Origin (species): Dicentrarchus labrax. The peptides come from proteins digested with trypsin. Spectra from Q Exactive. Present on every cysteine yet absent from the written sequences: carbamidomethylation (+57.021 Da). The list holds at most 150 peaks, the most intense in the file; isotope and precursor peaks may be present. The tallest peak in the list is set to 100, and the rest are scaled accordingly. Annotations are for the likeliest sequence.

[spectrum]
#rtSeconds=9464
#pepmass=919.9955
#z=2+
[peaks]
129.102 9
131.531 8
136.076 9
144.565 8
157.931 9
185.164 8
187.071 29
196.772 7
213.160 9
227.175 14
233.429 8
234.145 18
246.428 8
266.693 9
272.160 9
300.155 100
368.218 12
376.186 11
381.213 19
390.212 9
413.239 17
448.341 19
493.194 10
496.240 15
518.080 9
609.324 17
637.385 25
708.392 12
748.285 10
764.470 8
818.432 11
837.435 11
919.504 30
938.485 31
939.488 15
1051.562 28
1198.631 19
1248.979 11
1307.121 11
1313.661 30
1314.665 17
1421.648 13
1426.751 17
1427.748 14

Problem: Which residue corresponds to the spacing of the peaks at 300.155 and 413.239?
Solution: Measured gap 113.084 versus residue mass 113.084: a match to leucine or isoleucine (L/I).

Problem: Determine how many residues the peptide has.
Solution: Residues: 16.

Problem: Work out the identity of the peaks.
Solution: 129.10 -> y1-18; 185.16 -> internal-VL-28; 187.07 -> b2; 213.16 -> internal-VL; 227.18 -> internal-LL; 234.15 -> y2; 272.16 -> a3; 300.16 -> b3; 376.19 -> internal-LDF; 381.21 -> y3; 413.24 -> b4; 496.24 -> y4; 609.32 -> y5; 708.39 -> y6; 837.44 -> y7; 938.49 -> y8; 939.49 -> y8 iso1; 1051.56 -> y9; 1198.63 -> y10; 1313.66 -> y11; 1314.67 -> y11 iso1; 1426.75 -> y12; 1427.75 -> y12 iso1

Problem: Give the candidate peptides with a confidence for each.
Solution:
1. GELLLDFLTEVLDFSK - 0.99

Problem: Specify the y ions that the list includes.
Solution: y2, y3, y4, y5, y6, y7, y8, y9, y10, y11 and y12.